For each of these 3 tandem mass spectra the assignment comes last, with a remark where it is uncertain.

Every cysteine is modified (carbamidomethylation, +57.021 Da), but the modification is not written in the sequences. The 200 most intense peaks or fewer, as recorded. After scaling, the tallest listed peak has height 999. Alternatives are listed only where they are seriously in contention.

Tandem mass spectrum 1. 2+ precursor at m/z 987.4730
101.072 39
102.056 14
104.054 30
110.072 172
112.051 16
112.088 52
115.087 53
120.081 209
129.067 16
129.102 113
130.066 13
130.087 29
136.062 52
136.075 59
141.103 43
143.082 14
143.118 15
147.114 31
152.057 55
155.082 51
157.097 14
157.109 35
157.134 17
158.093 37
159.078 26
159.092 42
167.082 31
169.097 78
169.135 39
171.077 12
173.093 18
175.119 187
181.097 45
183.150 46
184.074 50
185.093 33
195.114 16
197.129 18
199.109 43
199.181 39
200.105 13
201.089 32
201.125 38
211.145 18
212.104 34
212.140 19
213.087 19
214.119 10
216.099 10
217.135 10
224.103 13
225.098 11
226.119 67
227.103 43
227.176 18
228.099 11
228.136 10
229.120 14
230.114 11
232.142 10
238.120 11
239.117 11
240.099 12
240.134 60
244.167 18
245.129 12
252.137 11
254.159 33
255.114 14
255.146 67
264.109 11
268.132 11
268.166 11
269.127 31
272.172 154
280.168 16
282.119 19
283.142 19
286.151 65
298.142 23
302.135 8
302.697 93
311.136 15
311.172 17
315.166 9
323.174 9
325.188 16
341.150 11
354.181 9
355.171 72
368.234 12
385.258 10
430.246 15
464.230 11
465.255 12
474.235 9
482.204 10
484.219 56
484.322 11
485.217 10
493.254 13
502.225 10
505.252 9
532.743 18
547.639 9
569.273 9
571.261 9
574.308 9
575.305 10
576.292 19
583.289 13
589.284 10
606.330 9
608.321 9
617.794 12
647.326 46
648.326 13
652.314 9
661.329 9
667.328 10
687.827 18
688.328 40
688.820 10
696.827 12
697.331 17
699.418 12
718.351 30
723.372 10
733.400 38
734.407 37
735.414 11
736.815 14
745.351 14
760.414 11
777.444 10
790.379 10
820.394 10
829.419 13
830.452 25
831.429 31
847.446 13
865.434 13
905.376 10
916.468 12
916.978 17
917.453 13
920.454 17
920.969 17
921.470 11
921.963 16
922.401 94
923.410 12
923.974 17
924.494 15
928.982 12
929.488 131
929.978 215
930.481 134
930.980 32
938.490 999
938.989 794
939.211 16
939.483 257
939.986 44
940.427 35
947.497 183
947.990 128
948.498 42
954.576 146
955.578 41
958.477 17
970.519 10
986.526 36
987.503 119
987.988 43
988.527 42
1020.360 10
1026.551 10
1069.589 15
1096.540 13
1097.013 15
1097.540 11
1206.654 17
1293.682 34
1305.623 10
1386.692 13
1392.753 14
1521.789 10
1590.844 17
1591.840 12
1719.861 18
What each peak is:
175.119 → y1 +R
272.172 → y2 +P
385.258 → y3 +I
484.322 → y4 +V
699.418 → y7 +GAS
954.576 → y10 +AAL
1069.589 → y11 +D
1206.654 → y12 +H
1293.682 → y13 +S
1392.753 → y14 +V
1521.789 → y15 +E
286.151 → b2 +RE
1020.360 → b8
157.109 → y1-18
158.093 → y1-17
254.159 → y2-18
255.146 → y2-17
368.234 → y3-17
1590.844 → y16-98
1719.861 → y17-98
269.127 → b2-17
355.171 → b3-98
484.219 → b4-98
583.289 → b5-98
922.401 → b8-98
532.743 → b10-98^2+
589.284 → b11-98^2+
617.794 → b12-98^2+
1305.623 → b13-98
696.827 → b14-98^2+
736.815 → b14-18^2+
938.490 → p-98^2+
101.072 → int(GA-28)
115.087 → int(AA-28)
129.067 → int(GA)
143.082 → int(AA)
159.078 → int(AS)
183.150 → int(IP-28)
201.125 → int(EV-28)
211.145 → int(IP)
216.099 → int(GAS)
225.098 → int(SH)
229.120 → int(EV)
315.166 → int(GASV)
102.056 → immonium E
110.072 → immonium H
112.088 → immonium R-17
697.331 → b14-98^2+ M+1
923.410 → b8-98 M+1
938.989 → p-98^2+ M+1
939.483 → p-98^2+ M+2
939.986 → p-98^2+ M+3
955.578 → y10 M+1
1591.840 → y16-98 M+1
Putative peptide: RES[Phospho]EVSHDAALGASVIPR
Probability correct: 0.99
Other candidates: none found
Elemental formula: C79H133N26O31P
Calculated mass: 1972.9368 Da
Intensity explained: 50%
Cleavages seen: 12 of 17
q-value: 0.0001
Neutral mass: 1972.931 Da

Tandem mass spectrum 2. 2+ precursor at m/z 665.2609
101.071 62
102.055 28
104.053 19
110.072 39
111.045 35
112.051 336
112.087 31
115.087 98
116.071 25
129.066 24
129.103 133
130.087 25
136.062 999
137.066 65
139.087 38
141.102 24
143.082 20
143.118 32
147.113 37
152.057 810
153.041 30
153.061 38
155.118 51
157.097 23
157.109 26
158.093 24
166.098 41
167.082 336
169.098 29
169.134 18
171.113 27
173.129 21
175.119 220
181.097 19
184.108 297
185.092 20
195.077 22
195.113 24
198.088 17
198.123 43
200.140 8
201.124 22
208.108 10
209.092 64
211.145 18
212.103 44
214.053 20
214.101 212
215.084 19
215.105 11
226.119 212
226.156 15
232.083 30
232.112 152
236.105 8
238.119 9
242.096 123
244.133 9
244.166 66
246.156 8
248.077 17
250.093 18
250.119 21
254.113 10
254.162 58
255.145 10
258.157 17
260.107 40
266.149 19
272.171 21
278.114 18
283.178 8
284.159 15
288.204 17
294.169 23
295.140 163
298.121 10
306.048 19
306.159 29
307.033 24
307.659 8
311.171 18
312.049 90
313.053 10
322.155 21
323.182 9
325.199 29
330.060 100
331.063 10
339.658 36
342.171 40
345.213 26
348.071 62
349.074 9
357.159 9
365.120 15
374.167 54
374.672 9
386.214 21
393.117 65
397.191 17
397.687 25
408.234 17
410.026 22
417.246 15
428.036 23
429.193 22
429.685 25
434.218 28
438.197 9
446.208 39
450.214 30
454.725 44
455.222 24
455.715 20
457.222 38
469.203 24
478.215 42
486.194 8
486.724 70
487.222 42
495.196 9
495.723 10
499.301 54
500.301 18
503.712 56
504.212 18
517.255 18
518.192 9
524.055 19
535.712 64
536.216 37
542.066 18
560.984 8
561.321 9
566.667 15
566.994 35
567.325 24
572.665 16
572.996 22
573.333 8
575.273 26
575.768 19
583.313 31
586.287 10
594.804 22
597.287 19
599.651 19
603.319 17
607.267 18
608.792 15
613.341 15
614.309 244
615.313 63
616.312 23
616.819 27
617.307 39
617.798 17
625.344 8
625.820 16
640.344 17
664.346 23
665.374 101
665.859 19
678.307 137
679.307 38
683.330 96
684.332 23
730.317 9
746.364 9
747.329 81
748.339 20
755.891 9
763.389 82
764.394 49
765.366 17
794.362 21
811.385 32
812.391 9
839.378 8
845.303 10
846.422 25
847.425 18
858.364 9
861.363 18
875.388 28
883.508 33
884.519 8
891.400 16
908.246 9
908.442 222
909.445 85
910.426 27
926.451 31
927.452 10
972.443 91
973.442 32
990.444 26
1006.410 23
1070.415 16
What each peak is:
175.119 → y1 +R
306.159 → y2 +M
434.218 → y3 +Q
678.307 → y5 +PM[Oxidation]
339.658 → y5^2+
845.303 → y6 +S[Phospho]
1070.415 → y8 +PQ
535.712 → y8^2+
260.107 → b2 +QM
357.159 → b3 +P
157.109 → y1-18
158.093 → y1-17
517.255 → y4-64
614.309 → y5-64
307.659 → y5-64^2+
747.329 → y6-98
374.167 → y6-98^2+
875.388 → y7-98
438.197 → y7-98^2+
972.443 → y8-98
486.724 → y8-98^2+
503.712 → y8-64^2+
242.096 → b2-18
101.071 → a1
232.112 → a2
104.053 → immonium M
112.087 → immonium R-17
374.672 → y6-98^2+ M+1
487.222 → y8-98^2+ M+1
504.212 → y8-64^2+ M+1
536.216 → y8^2+ M+1
615.313 → y5-64 M+1
616.312 → y5-64 M+2
679.307 → y5 M+1
748.339 → y6-98 M+1
973.442 → y8-98 M+1
Putative peptide: QMPQS[Phospho]PM[Oxidation]QMR
Probability correct: 0.75
Other candidates: QMPQS[Phospho]PMQM[Oxidation]R (0.20)
Neutral mass: 1328.507 Da

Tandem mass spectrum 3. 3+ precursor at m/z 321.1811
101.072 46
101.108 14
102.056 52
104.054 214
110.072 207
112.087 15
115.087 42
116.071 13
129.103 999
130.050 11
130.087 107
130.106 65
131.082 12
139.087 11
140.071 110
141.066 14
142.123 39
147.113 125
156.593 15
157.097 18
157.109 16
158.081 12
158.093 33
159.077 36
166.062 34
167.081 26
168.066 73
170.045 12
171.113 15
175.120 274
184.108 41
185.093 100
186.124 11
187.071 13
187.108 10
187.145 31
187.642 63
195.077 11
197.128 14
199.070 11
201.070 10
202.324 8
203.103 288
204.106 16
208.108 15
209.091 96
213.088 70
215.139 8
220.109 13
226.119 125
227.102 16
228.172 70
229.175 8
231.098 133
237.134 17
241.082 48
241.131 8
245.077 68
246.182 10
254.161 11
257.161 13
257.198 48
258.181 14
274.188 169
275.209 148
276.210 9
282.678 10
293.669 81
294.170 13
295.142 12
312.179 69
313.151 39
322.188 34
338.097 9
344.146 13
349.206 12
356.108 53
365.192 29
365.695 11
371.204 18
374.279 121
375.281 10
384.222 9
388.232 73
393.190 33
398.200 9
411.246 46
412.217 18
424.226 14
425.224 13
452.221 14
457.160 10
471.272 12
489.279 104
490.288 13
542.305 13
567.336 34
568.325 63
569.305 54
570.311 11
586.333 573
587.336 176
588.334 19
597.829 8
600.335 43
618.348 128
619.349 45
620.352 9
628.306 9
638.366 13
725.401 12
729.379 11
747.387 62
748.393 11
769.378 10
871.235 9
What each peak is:
147.113 → y1 +K
275.209 → y2 +K
374.279 → y3 +V
187.642 → y3^2+
618.348 → y5 +ED
747.387 → y6 +E
215.139 → b2 +IT
129.103 → y1-18
130.087 → y1-17
257.198 → y2-18
258.181 → y2-17
600.335 → y5-18
729.379 → y6-18
365.192 → y6-18^2+
197.128 → b2-18
187.145 → a2
101.108 → immonium K
102.056 → immonium E
130.106 → y1-18 M+1
276.210 → y2 M+1
365.695 → y6-18^2+ M+1
375.281 → y3 M+1
619.349 → y5 M+1
620.352 → y5 M+2
748.393 → y6 M+1
Putative peptide: ITEEDVKK
Probability correct: 0.90
Other candidates: none found
Elemental formula: C41H72N10O16
Calculated mass: 960.5128 Da
Intensity explained: 33%
Cleavages seen: 5 of 7
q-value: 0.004
Neutral mass: 960.521 Da

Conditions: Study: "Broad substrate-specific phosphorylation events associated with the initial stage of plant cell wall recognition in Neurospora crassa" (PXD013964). Sample species: Neurospora crassa. Protein cleavage by trypsin. Measured on Q Exactive.